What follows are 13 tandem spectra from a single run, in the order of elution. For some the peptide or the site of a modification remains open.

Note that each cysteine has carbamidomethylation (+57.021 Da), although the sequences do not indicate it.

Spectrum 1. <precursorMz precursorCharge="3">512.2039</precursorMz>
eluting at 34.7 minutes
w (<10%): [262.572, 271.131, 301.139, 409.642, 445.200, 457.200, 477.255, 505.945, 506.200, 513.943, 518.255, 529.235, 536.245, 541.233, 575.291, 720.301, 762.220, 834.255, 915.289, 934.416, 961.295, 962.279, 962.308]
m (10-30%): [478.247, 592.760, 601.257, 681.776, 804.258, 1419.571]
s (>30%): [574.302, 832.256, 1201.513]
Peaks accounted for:
mz,ion
477.26,y4
574.30,y5 +P
934.42,y8 +CAE
536.25,y9^2 +H
681.78,y11^2 +CM
1419.57,y12 +G
832.26,b7
961.30,b8 +E
592.76,y10-H2O^2
804.26,a7
506.20,precursor-H2O^3
Suggested sequence: DGCMHCAEPGCLK (firm, 99%)
Precursor error: +4.3 ppm

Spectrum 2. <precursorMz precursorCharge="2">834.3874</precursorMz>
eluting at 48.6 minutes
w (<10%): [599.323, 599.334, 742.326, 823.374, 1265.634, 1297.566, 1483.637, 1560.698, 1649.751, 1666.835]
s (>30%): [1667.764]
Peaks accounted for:
mz,ion
599.32,y6
1297.57,y12
1483.64,y13 +W
742.33,y13^2
823.37,b7
1667.76,precursor
Suggested sequence: AIWGEEHMDGPAQAR (good, 90%)
Precursor error: +4.8 ppm

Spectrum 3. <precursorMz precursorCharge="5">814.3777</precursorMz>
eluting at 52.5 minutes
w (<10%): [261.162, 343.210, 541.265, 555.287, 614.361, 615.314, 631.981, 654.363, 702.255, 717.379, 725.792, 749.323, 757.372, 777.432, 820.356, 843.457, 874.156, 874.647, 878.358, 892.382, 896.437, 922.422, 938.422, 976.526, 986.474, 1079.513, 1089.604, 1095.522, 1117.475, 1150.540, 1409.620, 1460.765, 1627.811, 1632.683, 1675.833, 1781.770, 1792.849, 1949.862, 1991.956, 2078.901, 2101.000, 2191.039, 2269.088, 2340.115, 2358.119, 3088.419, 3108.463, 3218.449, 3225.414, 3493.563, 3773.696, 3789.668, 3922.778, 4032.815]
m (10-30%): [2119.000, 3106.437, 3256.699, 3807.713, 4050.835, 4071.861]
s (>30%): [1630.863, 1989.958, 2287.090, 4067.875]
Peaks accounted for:
mz,ion
843.46,y8
555.29,y10^2 +EH
1460.77,y13 +HLT
896.44,y16^2 +DSE
1989.96,y18 +PT
2119.00,y19 +E
1095.52,y20^2 +A
2287.09,y21 +P
2358.12,y22 +A
3106.44,y29
3807.71,y35
261.16,b2 +FL
820.36,b14^2
1781.77,b16 +AA
1949.86,b18 +PA
2078.90,b19 +E
3225.41,b29
986.47,y18-H2O^2
2101.00,y19-H2O
2269.09,y21-H2O
2340.12,y22-H2O
3088.42,y29-H2O
3218.45,y30-NH3
3789.67,y35-H2O
4067.88,precursor
Suggested sequence: FLGEEEQEPEHQEGAAPAEPTDSEHLTEHPTLEGAQK (good, 90%)
Precursor error: +5.3 ppm

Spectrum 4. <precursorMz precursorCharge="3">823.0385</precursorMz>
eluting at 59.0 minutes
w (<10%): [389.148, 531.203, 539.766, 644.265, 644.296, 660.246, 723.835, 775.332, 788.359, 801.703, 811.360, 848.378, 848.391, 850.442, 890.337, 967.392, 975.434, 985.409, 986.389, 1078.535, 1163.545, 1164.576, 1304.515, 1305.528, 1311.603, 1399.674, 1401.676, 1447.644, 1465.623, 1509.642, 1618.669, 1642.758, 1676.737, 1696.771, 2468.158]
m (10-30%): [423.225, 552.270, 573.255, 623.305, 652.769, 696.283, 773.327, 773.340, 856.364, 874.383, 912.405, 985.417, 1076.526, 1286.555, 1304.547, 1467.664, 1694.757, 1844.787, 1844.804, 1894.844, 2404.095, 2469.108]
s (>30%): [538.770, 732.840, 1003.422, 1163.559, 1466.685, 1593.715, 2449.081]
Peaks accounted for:
mz,ion
423.23,y3 +FEK
552.27,y4 +E
623.31,y5 +A
850.44,y7 +NL
1076.53,y9 +PE
538.77,y9^2
1163.56,y10 +S
732.84,y13^2 +PGM[+15.9949]
1593.72,y14 +E
1694.76,y15 +T
912.41,y16^2 +E
1894.84,y17 +A
573.26,b5
644.30,b6 +A
773.33,b7 +E
874.38,b8 +T
1003.42,b9 +E
1304.52,b12 +PGM[+15.9949]
1844.79,b17
1447.64,y13-NH3
723.84,y13-H2O^2
788.36,y14-H2O^2
1676.74,y15-H2O
856.36,b8-H2O
985.41,b9-H2O
986.39,b9-NH3
975.43,a9
801.70,precursor-CH4SO^3
389.15,int(PGM[+15.9949]S)
1305.53,b12 isotope
Suggested sequence: LTDDQAETEPGM[+15.9949]SPENLAEFEK (firm, 98%)
Precursor error: +7.8 ppm

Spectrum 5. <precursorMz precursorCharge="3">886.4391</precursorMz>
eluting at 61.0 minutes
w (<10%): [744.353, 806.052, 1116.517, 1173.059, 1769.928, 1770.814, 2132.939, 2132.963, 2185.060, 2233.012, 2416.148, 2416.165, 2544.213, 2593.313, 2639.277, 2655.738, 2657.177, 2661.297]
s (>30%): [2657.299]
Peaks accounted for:
mz,ion
744.35,y13^2
2132.96,y19
1116.52,y20^2 +V
1173.06,y21^2 +I
2416.15,y22 +A
806.05,y22^3
2544.21,y23 +Q
2185.06,b20
2657.30,precursor
Suggested sequence: LQAIVDSAEKDGVHFDQM[+15.9949]IAPDNK (good, 90%)
Precursor error: +5.7 ppm

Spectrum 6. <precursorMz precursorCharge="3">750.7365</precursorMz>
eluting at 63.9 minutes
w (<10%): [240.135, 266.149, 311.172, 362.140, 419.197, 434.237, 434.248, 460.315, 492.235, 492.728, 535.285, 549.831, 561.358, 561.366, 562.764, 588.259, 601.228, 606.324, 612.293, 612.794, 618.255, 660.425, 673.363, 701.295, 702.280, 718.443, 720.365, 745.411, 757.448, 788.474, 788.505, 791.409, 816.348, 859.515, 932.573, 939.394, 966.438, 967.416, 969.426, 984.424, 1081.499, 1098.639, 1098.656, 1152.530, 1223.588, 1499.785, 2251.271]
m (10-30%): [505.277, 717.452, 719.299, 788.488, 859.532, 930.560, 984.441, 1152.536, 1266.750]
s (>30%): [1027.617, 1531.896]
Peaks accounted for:
mz,ion
460.32,y4
561.36,y5 +T
660.43,y6 +V
717.45,y7 +G
788.49,y8 +A
859.53,y9 +A
930.56,y10 +A
1027.62,y11 +P
1098.66,y12 +A
549.83,y12^2
1266.75,y14 +PA
1531.90,y17 +PPA
362.14,b3 +MTE
618.26,b6 +AGQ
719.30,b7 +T
816.35,b8 +P
984.44,b10 +PA
1081.50,b11 +P
1152.54,b12 +A
1223.59,b13 +A
757.45,y17-H2O^2
601.23,b6-NH3
701.30,b7-H2O
702.28,b7-NH3
966.44,b10-H2O
967.42,b10-NH3
240.14,int(APA)
266.15,int(PPA)
311.17,int(APAA)
505.28,int(PPAPAA)
Suggested sequence: MTEAGQTPPAPAAPAAAGVTLTVK (firm, 99%)
Precursor error: +6.7 ppm

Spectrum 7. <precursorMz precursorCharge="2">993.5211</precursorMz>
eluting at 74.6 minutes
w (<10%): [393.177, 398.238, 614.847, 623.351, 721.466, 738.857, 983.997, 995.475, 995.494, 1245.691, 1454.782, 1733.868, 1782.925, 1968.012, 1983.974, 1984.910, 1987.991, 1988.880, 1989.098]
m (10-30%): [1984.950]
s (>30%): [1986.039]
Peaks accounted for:
mz,ion
398.24,y4
721.47,y7 +PLL
614.85,y12^2
1454.78,y14 +PE
1782.93,b17
Suggested sequence: DGIVFPEAHSPDPLLPPGK (good, 90%)
Precursor error: +0.9 ppm

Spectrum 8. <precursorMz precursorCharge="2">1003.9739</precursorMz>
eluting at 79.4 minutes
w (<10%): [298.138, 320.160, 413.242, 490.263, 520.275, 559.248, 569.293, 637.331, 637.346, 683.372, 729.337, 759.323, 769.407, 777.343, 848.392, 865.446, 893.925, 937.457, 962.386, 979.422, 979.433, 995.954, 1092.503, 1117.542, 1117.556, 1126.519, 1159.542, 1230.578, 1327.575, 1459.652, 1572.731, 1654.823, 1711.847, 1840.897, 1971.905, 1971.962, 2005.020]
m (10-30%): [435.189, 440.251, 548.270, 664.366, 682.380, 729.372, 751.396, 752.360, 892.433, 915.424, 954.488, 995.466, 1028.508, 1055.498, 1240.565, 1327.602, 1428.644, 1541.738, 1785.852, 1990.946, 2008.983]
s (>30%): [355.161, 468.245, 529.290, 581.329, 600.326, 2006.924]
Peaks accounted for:
mz,ion
490.26,y4
637.33,y5 +F
752.36,y6 +D
915.42,y7 +Y
1028.51,y8 +L
1159.54,y9 +M
1230.58,y10 +A
1459.65,y12 +ND
1572.73,y13 +I
893.93,y15^2 +VD
320.16,b3 +GYV
435.19,b4 +D
548.27,b5 +I
777.34,b7 +ND
979.42,b9 +AM
1092.50,b10 +L
1327.60,y11-H2O
759.32,b7-H2O
962.39,b9-NH3
520.28,a5
2006.92,precursor
Suggested sequence: GYVDINDAMLYDFQQSK (good, 90%)
Precursor error: +12.0 ppm

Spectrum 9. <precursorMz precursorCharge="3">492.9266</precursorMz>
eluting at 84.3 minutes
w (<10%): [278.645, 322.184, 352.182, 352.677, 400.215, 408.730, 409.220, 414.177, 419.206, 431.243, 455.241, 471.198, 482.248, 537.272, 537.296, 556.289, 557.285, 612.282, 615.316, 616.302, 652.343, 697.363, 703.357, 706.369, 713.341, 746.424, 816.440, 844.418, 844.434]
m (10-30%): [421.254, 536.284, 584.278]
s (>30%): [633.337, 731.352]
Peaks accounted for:
mz,ion
322.18,y2 +FR
421.25,y3 +V
536.28,y4 +D
633.34,y5 +P
746.42,y6 +I
414.18,b3 +FEH
471.20,b4 +G
584.28,b5 +L
731.35,b6 +F
844.43,b7 +I
615.32,y5-H2O
616.30,y5-NH3
713.34,b6-H2O
556.29,a5
703.36,a6
816.44,a7
455.24,int(HGLF)
Suggested sequence: FEHGLFIPDVFR (firm, 99%)
Precursor error: +1.2 ppm

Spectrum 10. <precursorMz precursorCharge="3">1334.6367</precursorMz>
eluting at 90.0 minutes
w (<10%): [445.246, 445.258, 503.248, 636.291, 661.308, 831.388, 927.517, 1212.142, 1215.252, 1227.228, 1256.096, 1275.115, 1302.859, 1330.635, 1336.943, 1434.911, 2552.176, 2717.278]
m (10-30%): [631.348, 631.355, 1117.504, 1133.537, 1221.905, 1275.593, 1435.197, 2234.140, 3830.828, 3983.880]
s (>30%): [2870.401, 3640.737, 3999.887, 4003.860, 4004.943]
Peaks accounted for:
mz,ion
445.25,y4
631.36,y6 +SV
1275.12,y24^2
2717.28,y26 +PA
831.39,b7
1117.50,b11
Suggested sequence: LCQVACVAAGSPAPAPGDFTSEYVM[+15.9949]SAFGQATISVGNVR (tentative, 60%)

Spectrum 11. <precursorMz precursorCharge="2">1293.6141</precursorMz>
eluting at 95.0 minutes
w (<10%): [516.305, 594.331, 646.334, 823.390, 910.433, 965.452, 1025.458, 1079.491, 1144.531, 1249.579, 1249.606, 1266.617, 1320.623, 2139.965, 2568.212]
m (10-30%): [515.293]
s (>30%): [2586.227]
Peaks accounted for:
mz,ion
515.29,y5
646.33,y6 +M
965.45,y9 +GDF
1079.49,y10 +N
1249.61,y12 +GL
1320.62,y13 +A
2139.97,y20
594.33,b5
823.39,b7 +ND
910.43,b8 +S
1025.46,b9 +D
1266.62,b11 +QL
1249.58,b11-NH3
2586.23,precursor
Suggested sequence: VSLFFNDSDQLAGLNGDFMPGVSR (good, 90%)
Precursor error: -3.2 ppm

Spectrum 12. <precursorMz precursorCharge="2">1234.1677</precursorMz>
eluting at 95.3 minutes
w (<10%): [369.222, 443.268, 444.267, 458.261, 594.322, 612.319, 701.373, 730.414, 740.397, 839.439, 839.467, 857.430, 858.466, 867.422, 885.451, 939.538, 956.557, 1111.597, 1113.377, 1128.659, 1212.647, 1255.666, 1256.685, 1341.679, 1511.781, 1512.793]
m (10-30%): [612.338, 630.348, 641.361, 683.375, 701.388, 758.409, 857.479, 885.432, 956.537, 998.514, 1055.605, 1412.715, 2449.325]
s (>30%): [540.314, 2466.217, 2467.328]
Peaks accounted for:
mz,ion
443.27,y5
540.31,y6 +P
641.36,y7 +T
885.43,y9 +DE
998.51,y10 +I
1111.60,y11 +L
1212.65,y12 +T
1341.68,y13 +E
1412.72,y14 +A
1511.78,y15 +V
458.26,b5
630.35,b7 +TA
701.39,b8 +A
758.41,b9 +G
857.48,b10 +V
956.54,b11 +V
1055.61,b12 +V
1255.67,b14 +AE
867.42,y9-H2O
612.34,b7-H2O
683.38,b8-H2O
740.40,b9-H2O
839.47,b10-H2O
730.41,a9
2467.33,precursor
Suggested sequence: TVVSATAAGVVVAETLIDETPPAGAK (firm, 99%)
Precursor error: -0.4 ppm

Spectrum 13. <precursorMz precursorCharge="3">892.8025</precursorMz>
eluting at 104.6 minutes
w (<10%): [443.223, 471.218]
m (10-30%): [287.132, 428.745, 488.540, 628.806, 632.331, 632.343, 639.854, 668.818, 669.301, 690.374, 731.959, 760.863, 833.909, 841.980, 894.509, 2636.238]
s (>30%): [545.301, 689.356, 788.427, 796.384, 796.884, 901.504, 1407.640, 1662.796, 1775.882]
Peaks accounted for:
mz,ion
545.30,y5
632.33,y6 +S
689.36,y7 +G
788.43,y8 +V
901.50,y9 +L
287.13,b3 +SQA
1407.64,b13
1662.80,b16 +LAA
1775.88,b17 +L
Suggested sequence: SQALDGEYTLEEALAALLVGSGLEAR (good, 90%)
Precursor error: +7.6 ppm

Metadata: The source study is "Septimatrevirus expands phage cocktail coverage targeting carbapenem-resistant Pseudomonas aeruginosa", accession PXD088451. Proteins extracted in SDT buffer at 95°C, FASP digestion with trypsin, peptides extracted with formic acid/acetonitrile into PEG-preloaded vials; nanoLC (RSLC, 2-column, 108 min) DDA on timsTOF HT. Digestion of the proteins employed trypsin. These spectra were measured on timsTOF HT.